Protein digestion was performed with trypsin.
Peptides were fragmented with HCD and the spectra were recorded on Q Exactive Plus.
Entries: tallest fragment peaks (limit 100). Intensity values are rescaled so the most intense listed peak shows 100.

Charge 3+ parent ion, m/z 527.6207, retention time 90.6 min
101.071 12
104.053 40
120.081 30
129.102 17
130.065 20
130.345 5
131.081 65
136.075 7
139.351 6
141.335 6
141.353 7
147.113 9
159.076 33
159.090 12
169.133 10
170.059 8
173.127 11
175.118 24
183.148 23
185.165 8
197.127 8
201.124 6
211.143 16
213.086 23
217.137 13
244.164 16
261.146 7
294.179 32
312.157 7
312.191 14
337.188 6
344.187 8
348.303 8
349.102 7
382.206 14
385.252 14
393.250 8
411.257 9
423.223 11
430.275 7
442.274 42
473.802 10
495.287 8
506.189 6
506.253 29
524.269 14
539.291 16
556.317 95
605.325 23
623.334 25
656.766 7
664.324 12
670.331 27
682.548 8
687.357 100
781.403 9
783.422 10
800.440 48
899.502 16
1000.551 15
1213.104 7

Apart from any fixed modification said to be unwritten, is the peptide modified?
No, none.

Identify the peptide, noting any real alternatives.
SAPDPLTVIMNGPIR
Estimated confidence: 99%
Lower-ranked matches: none

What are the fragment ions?
immonium M 104.053
a2 131.081
b2 159.076
TV-CO internal 173.127
y1 175.118
PL-CO internal 183.148
TV internal 201.124
PL internal 211.143
PD internal 213.086
PLT-H2O internal 294.179
PLT internal 312.191
y6²⁺ 344.187
NGPI internal 382.206
y3 385.252
PLTV internal 411.257
PDPL internal 423.223
y4 442.274
PDPLT internal 524.269
y5-NH3 539.291
y5 556.317
PDPLTV internal 623.334
b7-H2O 664.324
y6-NH3 670.331
y6 687.357
b8 781.403
y7-NH3 783.422
y7 800.440
y8 899.502
y9 1000.551

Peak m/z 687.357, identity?
The ion at m/z 687.357 is y6, corresponding to the last 6 residues (MNGPIR), charge 1+.

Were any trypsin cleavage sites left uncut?
None were missed.